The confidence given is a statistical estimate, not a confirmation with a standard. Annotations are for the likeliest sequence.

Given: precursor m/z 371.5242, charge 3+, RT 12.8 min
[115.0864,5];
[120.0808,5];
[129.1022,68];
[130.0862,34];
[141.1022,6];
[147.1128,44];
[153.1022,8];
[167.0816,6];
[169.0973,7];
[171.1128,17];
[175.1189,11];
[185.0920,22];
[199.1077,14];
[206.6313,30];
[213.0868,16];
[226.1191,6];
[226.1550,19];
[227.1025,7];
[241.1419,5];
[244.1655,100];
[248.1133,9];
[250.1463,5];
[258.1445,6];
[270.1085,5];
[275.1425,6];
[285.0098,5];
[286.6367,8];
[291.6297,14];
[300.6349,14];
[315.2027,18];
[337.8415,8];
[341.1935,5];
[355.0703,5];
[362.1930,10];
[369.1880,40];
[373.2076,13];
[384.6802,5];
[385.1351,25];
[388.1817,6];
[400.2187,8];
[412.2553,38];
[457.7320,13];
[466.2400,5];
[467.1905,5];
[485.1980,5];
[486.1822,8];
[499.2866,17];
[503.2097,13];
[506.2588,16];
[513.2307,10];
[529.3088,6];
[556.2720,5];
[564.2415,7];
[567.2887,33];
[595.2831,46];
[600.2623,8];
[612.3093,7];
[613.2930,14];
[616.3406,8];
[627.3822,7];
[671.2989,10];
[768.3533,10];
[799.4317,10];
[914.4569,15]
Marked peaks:
147.1128	y1+ +K
244.1655	y2+ +P
315.2027	y3+ +A
412.2553	y4+ +P
206.6313	y4++
499.2866	y5+ +S
250.1463	y5++
627.3822	y6+ +K
799.4317	y8+ +GN[Deamidated]
400.2187	y8++
914.4569	y9+ +D
457.7320	y9++
506.2588	y10++ +P
337.8415	y10+++
199.1077	b2+ +TP
486.1822	b5+ +DGN[Deamidated]
129.1022	y1-H2O+
130.0862	y1-NH3+
226.1550	y2-H2O+
241.1419	y5-H2O++
171.1128	a2+
141.1022	int PA-CO
167.0816	int SP-H2O
169.0973	int PA
185.0920	int SP
213.0868	int PD
270.1085	int PDG
385.1351	int PDGN[Deamidated]
388.1817	int GN[Deamidated]KS
513.2307	int PDGN[Deamidated]K
600.2623	int PDGN[Deamidated]KS
Likeliest peptide: TPDGN[Deamidated]KSPAPK 0.99
PTMs: deamidation on N5; Elemental formula: C47H77N13O18; Share of listed intensity explained: 63%; Cleavages seen: 9 of 10; Neutral mass: 1111.551 Da; Residues the ladder does not order: G4-N5

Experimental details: The biological source of the sample is Homo sapiens. Recorded for this sample: clinical group: histologically normal; time: adult; material: rectum; extract: SDS-PAGE gel protein fractionation; method: gel fractionation, LTQ Orbitrap Elite; fraction: 10. Digestion was done with trypsin. How were the ions fragmented? By HCD.